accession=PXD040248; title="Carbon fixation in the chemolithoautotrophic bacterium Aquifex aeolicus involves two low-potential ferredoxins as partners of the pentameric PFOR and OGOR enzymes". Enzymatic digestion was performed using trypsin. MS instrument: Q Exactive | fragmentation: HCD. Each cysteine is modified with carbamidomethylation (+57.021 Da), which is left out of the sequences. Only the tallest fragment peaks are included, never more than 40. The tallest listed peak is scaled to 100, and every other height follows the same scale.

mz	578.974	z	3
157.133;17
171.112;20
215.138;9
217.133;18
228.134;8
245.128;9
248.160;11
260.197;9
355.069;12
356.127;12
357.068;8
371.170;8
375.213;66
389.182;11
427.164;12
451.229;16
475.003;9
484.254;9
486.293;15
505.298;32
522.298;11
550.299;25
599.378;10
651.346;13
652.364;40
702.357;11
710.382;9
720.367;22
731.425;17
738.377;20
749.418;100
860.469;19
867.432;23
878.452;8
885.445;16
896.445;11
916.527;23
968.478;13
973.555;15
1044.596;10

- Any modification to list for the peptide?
  No.

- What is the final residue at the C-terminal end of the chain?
  K, lysine.

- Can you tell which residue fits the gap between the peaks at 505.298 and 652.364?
  Difference 147.066, in line with phenylalanine (F) (residue mass 147.068).

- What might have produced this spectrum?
  AIEHVTSFTPFGSITK
Confidence: high
Could also be: n/a

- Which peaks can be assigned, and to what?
  * 157.133 = a2
* 215.138 = internal-IT
* 217.133 = internal-PF-CO
* 245.128 = internal-PF
* 248.160 = y2
* 375.213 = y7++
* 389.182 = internal-PFGS
* 451.229 = b4
* 505.298 = y5
* 550.299 = b5
* 651.346 = b6
* 652.364 = y6
* 710.382 = a7
* 720.367 = b7-H2O
* 738.377 = b7
* 749.418 = y7
* 867.432 = b8-H2O
* 885.445 = b8
* 968.478 = b9-H2O

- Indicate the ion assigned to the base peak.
  The m/z 749.418 peak is y7, meaning the last 7 residues (PFGSITK), charge 1+.